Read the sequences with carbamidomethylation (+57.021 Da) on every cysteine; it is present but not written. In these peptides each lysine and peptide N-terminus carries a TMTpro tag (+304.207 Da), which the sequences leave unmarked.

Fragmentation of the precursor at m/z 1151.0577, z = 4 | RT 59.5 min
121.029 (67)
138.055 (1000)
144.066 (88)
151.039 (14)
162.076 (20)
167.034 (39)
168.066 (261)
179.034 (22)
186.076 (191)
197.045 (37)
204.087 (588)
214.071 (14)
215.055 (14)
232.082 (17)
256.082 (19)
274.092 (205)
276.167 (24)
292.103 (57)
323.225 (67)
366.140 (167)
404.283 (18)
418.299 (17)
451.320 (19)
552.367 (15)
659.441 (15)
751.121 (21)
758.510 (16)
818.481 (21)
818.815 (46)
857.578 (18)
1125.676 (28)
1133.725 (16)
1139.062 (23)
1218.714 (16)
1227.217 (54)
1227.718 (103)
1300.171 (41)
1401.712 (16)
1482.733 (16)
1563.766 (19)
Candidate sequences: {"LLQVVYLHSNNITK plus an N-glycan near 2351 Da; its composition is open": "highly likely"}
Measured neutral mass: 4600.202 Da
Identified fragments: HexNAc fragment 138.055, HexNAc 204.087, HexNAc-2H2O 168.066, NeuAc-H2O 274.092, HexNAc-H2O 186.076, HexHexNAc 366.140, Y1++ isotope 1227.718, HexNAc fragment 144.066, NeuAc 292.103, Y1++ 1227.217, Y1+++ isotope 818.815, Y0++ 1125.676, Y1+++ 818.481, y1 451.320, b5 857.578, b1 418.299, b7 1133.725, b4 758.510, y2 552.367, b3 659.441

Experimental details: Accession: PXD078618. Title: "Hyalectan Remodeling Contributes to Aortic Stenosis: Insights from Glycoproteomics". The origin of the sample is Homo sapiens. Sample conditions: material: aortic valve leaflet; extract: guanidine HCl extract, glycopeptide enriched (HILIC-Z); multiplexed groups: control valve, noncalcified and calcified regions of diseased valve, pooled reference. The sample was digested using trypsin. Run on Orbitrap Ascend, fragmented with HCD.